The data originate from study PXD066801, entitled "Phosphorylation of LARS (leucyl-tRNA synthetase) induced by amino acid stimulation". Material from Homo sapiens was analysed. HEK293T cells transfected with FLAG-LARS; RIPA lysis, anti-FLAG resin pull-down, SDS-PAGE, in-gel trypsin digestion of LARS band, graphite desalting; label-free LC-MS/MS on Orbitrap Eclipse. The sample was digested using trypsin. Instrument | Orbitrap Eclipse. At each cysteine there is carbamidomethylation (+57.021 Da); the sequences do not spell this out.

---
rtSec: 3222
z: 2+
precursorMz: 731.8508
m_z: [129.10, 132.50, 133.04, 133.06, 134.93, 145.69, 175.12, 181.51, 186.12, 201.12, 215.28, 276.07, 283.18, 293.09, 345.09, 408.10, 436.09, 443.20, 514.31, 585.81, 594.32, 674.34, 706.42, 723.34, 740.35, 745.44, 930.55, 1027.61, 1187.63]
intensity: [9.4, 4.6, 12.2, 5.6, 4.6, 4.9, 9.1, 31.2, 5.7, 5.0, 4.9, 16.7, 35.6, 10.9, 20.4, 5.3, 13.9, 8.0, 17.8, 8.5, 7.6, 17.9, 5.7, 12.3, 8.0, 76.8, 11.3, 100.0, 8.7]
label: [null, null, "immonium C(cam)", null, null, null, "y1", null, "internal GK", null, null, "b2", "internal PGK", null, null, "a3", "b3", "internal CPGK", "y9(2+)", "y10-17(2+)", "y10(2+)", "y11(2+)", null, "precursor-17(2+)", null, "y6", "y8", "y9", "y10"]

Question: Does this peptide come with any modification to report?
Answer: None.

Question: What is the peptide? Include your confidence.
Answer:
1. DCCPGKPLNVFR (prob. 0.99)